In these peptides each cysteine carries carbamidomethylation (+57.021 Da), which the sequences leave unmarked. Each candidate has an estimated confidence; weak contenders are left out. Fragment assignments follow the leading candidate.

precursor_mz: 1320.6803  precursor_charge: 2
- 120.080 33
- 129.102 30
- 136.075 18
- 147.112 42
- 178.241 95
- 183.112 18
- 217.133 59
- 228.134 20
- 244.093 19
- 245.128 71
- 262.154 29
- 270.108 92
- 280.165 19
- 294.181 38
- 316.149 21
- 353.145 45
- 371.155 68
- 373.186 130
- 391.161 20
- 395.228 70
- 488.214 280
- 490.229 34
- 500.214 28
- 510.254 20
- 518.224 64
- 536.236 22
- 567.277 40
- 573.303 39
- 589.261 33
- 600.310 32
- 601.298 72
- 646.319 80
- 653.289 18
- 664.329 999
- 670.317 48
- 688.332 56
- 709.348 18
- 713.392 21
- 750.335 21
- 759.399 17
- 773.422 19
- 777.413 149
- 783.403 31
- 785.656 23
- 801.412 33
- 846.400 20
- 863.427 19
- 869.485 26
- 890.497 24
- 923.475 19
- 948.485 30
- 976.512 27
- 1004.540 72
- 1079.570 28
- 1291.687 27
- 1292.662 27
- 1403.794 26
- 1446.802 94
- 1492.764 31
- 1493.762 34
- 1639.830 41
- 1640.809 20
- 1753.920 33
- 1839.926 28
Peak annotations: y1 +K at 147.112; y2 +F at 294.181; y3 +T at 395.228; y4 +D at 510.254; y5 +G at 567.277; y6 +P at 664.329; y7 +I at 777.413; y8 +I at 890.497; y9 +N at 1004.540; y12 +STV at 1291.687; y14 +SN at 1492.764; y15 +F at 1639.830; b5 at 573.303; b6 +D at 688.332; b7 +L at 801.412; y1-H2O at 129.102; y6-H2O at 646.319; y7-H2O at 759.399; b2-H2O at 183.112; b3-H2O at 280.165; b6-H2O at 670.317; b7-H2O at 783.403; a7 at 773.422; internal-PF-CO at 217.133; internal-NI at 228.134; internal-QD at 244.093; internal-PF at 245.128; internal-PGD at 270.108; internal-DLS at 316.149; internal-PGDT at 371.155; internal-PFQ at 373.186; internal-FQD at 391.161; internal-PFQD at 488.214; internal-PGDTF at 518.224; internal-PFQDL at 601.298; immonium F at 120.080; y14 iso1 at 1493.762
Likeliest peptide: VTPFQDLSLFSNSTVNIIPGDTFK
Confidence in the match: almost certain
Other candidates: nothing close
Chemical formula: C121H186N28O38; Monoisotopic mass: 2639.3483 Da; Residues the ladder does not order: V1-Q5, S8-L9, S11-N12, S13-V15

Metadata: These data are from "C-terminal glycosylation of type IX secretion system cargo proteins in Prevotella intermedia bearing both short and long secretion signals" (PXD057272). organism=Prevotella intermedia ATCC 25611 = DSM 20706. The peptides result from digestion with trypsin. Instrument of acquisition: Orbitrap Fusion Lumos.